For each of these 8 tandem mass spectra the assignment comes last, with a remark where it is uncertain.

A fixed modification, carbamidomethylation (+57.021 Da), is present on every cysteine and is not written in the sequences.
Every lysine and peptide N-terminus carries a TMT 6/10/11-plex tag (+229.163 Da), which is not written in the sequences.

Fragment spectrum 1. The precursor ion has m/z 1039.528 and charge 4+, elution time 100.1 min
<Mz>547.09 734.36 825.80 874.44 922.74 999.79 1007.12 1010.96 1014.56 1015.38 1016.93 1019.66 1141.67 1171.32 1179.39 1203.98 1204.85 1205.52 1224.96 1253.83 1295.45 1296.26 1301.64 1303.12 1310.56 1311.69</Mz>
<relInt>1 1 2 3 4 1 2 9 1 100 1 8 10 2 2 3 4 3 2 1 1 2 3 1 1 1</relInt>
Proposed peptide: SS[Phospho]HLPTEVTEKPQAVPVSFEFSEAKDENER (prob. 0.40) or S[Phospho]SHLPTEVTEKPQAVPVSFEFSEAKDENER (prob. 0.35) or SSHLPT[Phospho]EVTEKPQAVPVSFEFSEAKDENER (prob. 0.05)
Localization is not certain.
Precursor neutral mass: 4154.083 Da
Marked peaks for the first candidate:
1019.66: y6
1141.67: y26+++
1224.96: y28+++
1171.32: b26-H3PO4+++
1015.38: precursor-H3PO4++++

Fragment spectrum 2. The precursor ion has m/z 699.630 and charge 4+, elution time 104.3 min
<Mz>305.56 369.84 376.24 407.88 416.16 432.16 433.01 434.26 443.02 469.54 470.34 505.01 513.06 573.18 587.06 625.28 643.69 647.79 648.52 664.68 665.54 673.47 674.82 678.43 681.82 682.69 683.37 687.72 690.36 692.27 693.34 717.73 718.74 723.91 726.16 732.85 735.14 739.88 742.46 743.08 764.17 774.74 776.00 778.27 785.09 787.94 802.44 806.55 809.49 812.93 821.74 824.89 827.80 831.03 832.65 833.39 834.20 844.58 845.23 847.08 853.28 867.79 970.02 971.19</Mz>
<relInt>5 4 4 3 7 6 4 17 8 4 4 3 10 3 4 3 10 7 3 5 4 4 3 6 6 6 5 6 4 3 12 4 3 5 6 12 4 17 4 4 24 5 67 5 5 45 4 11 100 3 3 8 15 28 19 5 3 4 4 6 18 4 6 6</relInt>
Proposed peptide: no reliable match
Precursor neutral mass: 2794.491 Da

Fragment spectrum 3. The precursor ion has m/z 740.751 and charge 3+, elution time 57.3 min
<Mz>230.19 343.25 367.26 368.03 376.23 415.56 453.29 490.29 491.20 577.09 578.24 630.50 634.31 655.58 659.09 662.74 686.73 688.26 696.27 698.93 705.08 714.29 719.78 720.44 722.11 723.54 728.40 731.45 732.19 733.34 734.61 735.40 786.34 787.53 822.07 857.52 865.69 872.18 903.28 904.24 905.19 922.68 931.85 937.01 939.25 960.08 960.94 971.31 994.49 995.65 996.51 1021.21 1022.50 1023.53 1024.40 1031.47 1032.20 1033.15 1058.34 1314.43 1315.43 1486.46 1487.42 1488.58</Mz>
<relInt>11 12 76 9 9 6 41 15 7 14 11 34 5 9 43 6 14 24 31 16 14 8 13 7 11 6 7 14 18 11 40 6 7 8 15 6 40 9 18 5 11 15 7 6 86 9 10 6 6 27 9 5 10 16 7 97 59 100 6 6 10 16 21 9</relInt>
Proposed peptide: no confident match
Precursor neutral mass: 2219.231 Da

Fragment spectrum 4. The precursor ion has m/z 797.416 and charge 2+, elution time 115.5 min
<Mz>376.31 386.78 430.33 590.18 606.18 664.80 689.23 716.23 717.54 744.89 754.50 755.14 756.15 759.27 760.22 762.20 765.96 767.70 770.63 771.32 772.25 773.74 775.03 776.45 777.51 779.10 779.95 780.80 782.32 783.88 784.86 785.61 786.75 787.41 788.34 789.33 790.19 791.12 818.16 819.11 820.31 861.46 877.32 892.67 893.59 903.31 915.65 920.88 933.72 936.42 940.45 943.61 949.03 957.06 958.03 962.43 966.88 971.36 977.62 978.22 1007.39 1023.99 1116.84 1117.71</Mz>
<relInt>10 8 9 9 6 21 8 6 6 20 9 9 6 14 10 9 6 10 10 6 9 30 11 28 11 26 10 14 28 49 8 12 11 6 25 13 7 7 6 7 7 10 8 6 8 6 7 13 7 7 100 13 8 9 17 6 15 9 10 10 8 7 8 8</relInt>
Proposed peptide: not identified
Precursor neutral mass: 1592.817 Da

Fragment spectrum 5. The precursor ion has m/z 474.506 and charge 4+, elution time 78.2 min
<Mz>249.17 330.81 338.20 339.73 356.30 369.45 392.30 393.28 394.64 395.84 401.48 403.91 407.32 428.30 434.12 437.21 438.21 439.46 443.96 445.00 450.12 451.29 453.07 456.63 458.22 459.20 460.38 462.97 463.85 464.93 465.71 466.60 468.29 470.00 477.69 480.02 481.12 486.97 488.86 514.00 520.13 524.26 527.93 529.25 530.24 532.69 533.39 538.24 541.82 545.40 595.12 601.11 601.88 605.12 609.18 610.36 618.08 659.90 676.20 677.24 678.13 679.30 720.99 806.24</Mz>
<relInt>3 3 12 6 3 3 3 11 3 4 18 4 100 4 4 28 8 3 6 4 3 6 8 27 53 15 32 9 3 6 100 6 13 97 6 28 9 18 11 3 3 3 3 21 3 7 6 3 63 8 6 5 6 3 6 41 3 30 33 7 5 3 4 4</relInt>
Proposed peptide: unassigned
Precursor neutral mass: 1893.995 Da

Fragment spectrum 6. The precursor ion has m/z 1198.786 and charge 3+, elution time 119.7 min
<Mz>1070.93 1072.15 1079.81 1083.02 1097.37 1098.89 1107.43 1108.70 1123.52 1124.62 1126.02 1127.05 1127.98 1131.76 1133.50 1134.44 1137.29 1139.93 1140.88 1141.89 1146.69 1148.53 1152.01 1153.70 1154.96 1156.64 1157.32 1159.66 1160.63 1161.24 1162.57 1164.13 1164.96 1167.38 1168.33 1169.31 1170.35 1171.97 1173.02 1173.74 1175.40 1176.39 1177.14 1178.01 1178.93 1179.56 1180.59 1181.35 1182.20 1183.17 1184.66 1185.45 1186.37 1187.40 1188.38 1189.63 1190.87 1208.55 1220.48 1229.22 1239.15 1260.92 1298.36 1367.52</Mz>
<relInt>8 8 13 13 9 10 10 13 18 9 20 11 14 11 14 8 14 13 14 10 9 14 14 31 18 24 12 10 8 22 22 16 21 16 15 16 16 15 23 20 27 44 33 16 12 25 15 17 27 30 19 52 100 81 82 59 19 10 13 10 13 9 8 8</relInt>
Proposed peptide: no reliable match
Precursor neutral mass: 3593.336 Da

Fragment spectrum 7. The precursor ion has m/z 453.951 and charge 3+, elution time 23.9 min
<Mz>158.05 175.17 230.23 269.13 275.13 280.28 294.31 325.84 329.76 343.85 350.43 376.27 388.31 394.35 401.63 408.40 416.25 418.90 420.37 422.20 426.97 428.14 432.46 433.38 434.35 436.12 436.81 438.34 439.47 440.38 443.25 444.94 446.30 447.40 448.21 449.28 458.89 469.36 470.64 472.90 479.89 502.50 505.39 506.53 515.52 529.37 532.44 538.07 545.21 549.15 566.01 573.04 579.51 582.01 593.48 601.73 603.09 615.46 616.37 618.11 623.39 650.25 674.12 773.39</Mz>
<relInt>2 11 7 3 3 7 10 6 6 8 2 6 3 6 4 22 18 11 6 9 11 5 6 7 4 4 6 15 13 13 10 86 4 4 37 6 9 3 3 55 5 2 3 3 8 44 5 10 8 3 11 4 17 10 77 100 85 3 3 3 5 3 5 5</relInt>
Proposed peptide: KVEELQR (prob. 0.85)
Bond coverage: 5 of 6; Precursor neutral mass: 1358.831 Da
Marked peaks:
175.17: y1
416.25: y3
545.21: y4
773.39: y6
294.31: b1++
408.40: b3++
472.90: b4++
529.37: b5++
593.48: b6++
448.21: precursor-H2O+++

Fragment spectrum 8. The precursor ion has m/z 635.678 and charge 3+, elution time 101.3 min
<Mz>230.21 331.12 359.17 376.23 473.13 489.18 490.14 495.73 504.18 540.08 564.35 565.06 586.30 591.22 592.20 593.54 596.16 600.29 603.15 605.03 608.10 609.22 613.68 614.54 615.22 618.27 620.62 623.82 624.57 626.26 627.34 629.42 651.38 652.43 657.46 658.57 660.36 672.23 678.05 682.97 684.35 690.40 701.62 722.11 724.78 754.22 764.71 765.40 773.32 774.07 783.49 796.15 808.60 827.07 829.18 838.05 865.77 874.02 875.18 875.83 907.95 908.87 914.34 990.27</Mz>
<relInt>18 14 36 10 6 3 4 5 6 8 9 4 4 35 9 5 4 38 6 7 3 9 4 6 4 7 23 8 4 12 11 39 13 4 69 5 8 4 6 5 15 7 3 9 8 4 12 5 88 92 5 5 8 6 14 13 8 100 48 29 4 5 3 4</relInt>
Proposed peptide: no reliable match
Precursor neutral mass: 1904.012 Da

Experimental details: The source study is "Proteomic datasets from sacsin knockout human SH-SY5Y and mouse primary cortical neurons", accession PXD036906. The specimen is from Mus musculus. Proteolysis was carried out with trypsin. Fragmentation = CID. Fragments were measured at unit resolution, so match them within 0.5 m/z.